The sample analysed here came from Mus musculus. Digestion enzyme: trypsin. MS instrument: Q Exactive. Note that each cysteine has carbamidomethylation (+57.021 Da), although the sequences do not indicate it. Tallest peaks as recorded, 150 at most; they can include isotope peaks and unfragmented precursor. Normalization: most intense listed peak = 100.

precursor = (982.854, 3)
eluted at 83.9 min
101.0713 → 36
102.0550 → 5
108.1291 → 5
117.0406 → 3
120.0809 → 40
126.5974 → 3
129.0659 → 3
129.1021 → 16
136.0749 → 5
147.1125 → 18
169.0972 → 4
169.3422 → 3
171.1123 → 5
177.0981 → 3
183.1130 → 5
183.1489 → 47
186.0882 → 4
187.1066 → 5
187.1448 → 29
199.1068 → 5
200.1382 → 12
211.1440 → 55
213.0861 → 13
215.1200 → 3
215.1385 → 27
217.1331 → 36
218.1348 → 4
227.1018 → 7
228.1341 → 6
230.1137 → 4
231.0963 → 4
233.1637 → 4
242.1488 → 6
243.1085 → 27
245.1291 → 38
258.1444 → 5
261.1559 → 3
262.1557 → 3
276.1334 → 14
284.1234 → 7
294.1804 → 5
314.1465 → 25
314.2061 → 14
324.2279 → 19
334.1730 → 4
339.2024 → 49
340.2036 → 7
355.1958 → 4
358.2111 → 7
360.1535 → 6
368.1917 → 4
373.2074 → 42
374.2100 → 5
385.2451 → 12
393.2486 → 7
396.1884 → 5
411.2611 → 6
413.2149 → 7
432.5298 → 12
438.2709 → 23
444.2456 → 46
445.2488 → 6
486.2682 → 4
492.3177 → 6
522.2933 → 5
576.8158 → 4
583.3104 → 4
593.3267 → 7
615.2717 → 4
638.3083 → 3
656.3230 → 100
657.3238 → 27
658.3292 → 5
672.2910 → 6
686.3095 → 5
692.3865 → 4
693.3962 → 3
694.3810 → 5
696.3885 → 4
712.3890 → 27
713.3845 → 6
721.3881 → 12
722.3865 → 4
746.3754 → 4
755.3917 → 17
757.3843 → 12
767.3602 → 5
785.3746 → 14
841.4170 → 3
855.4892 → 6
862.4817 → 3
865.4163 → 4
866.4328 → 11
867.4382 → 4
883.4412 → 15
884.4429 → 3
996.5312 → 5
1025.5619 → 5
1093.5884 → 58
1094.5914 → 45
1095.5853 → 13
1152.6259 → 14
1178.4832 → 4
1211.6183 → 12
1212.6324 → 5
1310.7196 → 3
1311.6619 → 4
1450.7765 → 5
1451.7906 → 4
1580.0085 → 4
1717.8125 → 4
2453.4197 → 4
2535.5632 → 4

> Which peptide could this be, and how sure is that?
GGQAVDSGIPLLSVSDPFIPLQVPDAPEK (prob. 0.99)

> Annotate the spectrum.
{"101.0713": "Imm-Q", "102.0550": "Imm-E", "120.0809": "Imm-F", "129.1021": "y1-H2O+", "147.1125": "y1+", "187.1066": "y3++", "243.1085": "b3+", "258.1444": "y2-H2O+", "284.1234": "PDA internal", "314.1465": "b4+", "314.2061": "LLS internal", "324.2279": "IPL internal", "339.2024": "PLQ internal", "340.2036": "PLQ internal 13C", "355.1958": "y3-H2O+", "358.2111": "PFI internal", "360.1535": "DPF internal", "373.2074": "y3+", "374.2100": "y3+ 13C", "396.1884": "b5-NH3+", "411.2611": "PLLS internal", "413.2149": "b5+", "438.2709": "PLQV internal", "444.2456": "y4+", "445.2488": "y4+ 13C", "615.2717": "b7+", "638.3083": "y6-H2O+", "656.3230": "y6+", "657.3238": "y6+ 13C", "658.3292": "y6+ 13C2", "672.2910": "b8+", "755.3917": "y7+", "757.3843": "a9+", "767.3602": "b9-H2O+", "785.3746": "b9+", "865.4163": "b10-NH3+", "866.4328": "y8-NH3+", "867.4382": "y8-NH3+ 13C", "883.4412": "y8+", "884.4429": "y8+ 13C", "996.5312": "y9+", "1093.5884": "y10+", "1094.5914": "y10+ 13C", "1095.5853": "y10+ 13C2", "1450.7765": "y13+", "1451.7906": "y13+ 13C"}

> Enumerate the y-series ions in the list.
y1, y3, y4, y6, y7, y8, y9, y10 and y13.

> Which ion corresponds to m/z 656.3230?
Assignment for m/z 656.3230: y6+, i.e. the last 6 residues (PDAPEK), charge 1+.

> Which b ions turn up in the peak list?
b3, b4, b5, b7, b8 and b9.

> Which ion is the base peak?
The peak at m/z 656.3230 belongs to y6+, i.e. the last 6 residues (PDAPEK), charge 1+.